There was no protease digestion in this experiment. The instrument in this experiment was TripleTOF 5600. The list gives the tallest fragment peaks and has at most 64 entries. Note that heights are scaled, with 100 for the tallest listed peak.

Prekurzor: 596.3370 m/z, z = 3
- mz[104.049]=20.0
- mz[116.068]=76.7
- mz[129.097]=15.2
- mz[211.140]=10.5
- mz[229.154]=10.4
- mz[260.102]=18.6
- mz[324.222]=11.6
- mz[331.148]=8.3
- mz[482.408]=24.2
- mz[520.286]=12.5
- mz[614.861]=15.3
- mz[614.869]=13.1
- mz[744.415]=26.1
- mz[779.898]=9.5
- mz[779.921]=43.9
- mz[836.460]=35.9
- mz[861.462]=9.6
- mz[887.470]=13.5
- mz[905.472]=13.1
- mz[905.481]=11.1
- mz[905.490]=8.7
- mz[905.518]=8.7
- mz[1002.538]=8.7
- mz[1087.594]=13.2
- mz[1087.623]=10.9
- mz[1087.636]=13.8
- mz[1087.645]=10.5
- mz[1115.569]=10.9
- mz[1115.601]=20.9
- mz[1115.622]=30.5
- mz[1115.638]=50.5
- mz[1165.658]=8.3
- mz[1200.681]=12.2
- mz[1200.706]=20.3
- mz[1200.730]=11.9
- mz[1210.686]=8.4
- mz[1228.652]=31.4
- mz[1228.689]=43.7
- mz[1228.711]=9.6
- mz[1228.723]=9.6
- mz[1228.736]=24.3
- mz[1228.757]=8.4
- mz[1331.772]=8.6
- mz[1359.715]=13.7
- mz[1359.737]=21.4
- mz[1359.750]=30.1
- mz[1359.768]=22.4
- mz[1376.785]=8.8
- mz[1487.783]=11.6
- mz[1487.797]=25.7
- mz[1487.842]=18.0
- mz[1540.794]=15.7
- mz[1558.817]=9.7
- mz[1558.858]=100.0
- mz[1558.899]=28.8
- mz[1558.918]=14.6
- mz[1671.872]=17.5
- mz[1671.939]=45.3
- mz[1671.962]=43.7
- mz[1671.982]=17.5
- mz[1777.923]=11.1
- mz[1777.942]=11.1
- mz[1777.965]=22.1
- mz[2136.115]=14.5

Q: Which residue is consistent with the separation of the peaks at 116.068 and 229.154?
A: A difference of 113.086 is observed; it matches leucine or isoleucine (L/I), residue mass 113.084.

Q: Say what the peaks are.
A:
- y1, 116.068
- y2-H2O, 211.140
- y2, 229.154
- MQA internal, 331.148
- b11²⁺, 614.861
- b13²⁺, 744.415
- b14²⁺, 779.921
- b15²⁺, 836.460
- b8-H2O, 887.470
- b8, 905.472
- b9, 1002.538
- a10, 1087.623
- b10, 1115.601
- a11, 1200.706
- b11-H2O, 1210.686
- b11, 1228.689
- b12, 1359.737
- b13, 1487.783
- b14-H2O, 1540.794
- b14, 1558.817
- b15, 1671.939

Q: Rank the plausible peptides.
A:
- VSKMRMATPLLMQALP | 0.99

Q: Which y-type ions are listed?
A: y1 and y2.

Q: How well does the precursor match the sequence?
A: The theoretical m/z is 596.3295, which gives an error of +12.5 ppm.

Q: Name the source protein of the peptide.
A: HLA class II histocompatibility antigen gamma chain (CD74, P04233), residues 104 to 119.